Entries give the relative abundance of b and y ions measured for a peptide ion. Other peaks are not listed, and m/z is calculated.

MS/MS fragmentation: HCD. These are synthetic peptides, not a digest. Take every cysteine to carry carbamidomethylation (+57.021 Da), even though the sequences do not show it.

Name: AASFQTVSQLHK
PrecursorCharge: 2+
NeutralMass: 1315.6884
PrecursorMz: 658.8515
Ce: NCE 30
MZ: [812.462, 612.346, 940.521, 711.415, 230.114, 284.172, 587.814, 143.081, 544.298, 147.113, 1174.621, 1087.589, 397.256, 525.314, 470.764, 623.333, 377.182, 505.241, 606.288, 705.357, 1170.590, 1033.531]
int: [100, 57, 44, 38, 31, 30, 30, 23, 19, 18, 18, 17, 10, 9, 8, 8, 7, 5, 5, 2, 2, 1]
annotation: ["y7", "y5", "y8", "y6", "b3", "y2", "y10²⁺", "b2", "y9²⁺", "y1", "y10", "y9", "y3", "y4", "y8²⁺", "y11²⁺", "b4", "b5", "b6", "b7", "b11", "b10"]

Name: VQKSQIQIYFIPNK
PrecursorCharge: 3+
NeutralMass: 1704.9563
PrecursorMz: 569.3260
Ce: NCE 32
MZ: [358.208, 781.424, 618.361, 471.293, 894.508, 228.134, 571.320, 147.113, 261.156, 406.735, 684.404, 812.462, 739.922, 342.706, 1022.567, 356.229, 391.216, 925.547]
int: [100, 22, 16, 14, 12, 10, 9, 7, 7, 7, 7, 7, 5, 3, 3, 2, 2, 2]
annotation: ["y3", "y6", "y5", "y4", "y7", "b2", "b5", "y1", "y2", "b7²⁺", "b6", "b7", "y12²⁺", "b6²⁺", "y8", "b3", "y6²⁺", "b8"]

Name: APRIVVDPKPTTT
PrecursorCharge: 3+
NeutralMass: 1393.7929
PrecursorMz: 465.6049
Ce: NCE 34
MZ: [751.446, 537.351, 120.066, 419.214, 644.361, 438.282, 636.419, 322.684, 325.198, 221.113, 547.309, 269.179, 376.227, 976.594, 848.499, 169.097, 759.388, 219.645, 318.713]
int: [100, 57, 48, 30, 26, 18, 16, 10, 10, 8, 6, 4, 4, 4, 3, 2, 2, 1, 1]
annotation: ["b7", "b5", "y1", "y4", "y6", "b4", "b6", "y6²⁺", "b3", "y2", "y5", "b5²⁺", "b7²⁺", "b9", "b8", "b2", "y7", "b4²⁺", "b6²⁺"]

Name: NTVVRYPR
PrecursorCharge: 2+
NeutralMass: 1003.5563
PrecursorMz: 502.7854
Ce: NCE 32
MZ: [216.098, 175.119, 435.235, 570.336, 315.166, 272.172, 395.240, 445.764, 830.452, 733.399, 690.405, 789.473, 345.706, 414.235, 591.336, 296.172]
int: [100, 69, 69, 48, 41, 38, 31, 31, 28, 24, 21, 17, 10, 10, 10, 7]
annotation: ["b2", "y1", "y3", "b5", "b3", "y2", "y6²⁺", "y7²⁺", "b7", "b6", "y5", "y6", "y5²⁺", "b4", "y4", "y4²⁺"]

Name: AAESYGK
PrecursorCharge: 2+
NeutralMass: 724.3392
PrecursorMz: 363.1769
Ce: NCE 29
MZ: [147.113, 204.134, 454.230, 583.272, 143.081, 367.198, 654.309]
int: [100, 100, 70, 70, 61, 51, 47]
annotation: ["y1", "y2", "y4", "y5", "b2", "y3", "y6"]

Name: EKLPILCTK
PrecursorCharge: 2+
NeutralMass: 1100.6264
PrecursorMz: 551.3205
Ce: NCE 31
MZ: [731.412, 371.229, 844.496, 521.275, 258.145, 408.191, 366.210, 634.359, 248.160, 422.752, 486.799, 147.113]
int: [100, 36, 24, 14, 12, 12, 9, 5, 2, 2, 2, 1]
annotation: ["y6", "b3", "y7", "y4", "b2", "y3", "y6²⁺", "y5", "y2", "y7²⁺", "y8²⁺", "y1"]

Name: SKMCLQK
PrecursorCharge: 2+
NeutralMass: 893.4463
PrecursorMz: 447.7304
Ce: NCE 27
MZ: [679.327, 216.134, 548.286, 147.113, 404.214, 748.348, 275.171, 620.289, 347.175, 388.255, 507.205, 340.167, 807.422]
int: [100, 21, 18, 17, 17, 7, 6, 6, 5, 5, 3, 1, 1]
annotation: ["y5", "b2", "y4", "y1", "y6²⁺", "b6", "y2", "b5", "b3", "y3", "b4", "y5²⁺", "y6"]

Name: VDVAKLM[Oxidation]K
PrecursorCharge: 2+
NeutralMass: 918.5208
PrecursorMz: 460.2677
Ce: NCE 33
MZ: [606.364, 215.103, 820.460, 705.433, 147.113, 407.232, 410.733, 353.220, 535.327, 294.148, 314.171, 303.686, 773.423, 626.387, 385.208, 268.167]
int: [100, 91, 71, 63, 61, 51, 43, 39, 39, 35, 17, 9, 7, 5, 4, 3]
annotation: ["y5", "b2", "y7", "y6", "y1", "y3", "y7²⁺", "y6²⁺", "y4", "y2", "b3", "y5²⁺", "b7", "b6", "b4", "y4²⁺"]

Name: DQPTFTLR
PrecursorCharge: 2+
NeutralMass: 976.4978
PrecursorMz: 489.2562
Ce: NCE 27
MZ: [734.420, 367.713, 244.093, 536.319, 637.367, 389.251, 175.119, 288.203]
int: [100, 51, 31, 8, 8, 4, 2, 1]
annotation: ["y6", "y6²⁺", "b2", "y4", "y5", "y3", "y1", "y2"]

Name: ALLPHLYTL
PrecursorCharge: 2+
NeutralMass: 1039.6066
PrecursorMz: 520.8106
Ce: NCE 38
MZ: [185.128, 132.102, 233.150, 743.409, 646.356, 532.324, 645.408, 856.493, 298.213, 808.472, 395.265, 509.297]
int: [100, 39, 36, 26, 20, 16, 11, 7, 5, 4, 1, 1]
annotation: ["b2", "y1", "y2", "y6", "y5", "b5", "b6", "y7", "b3", "b7", "b4", "y4"]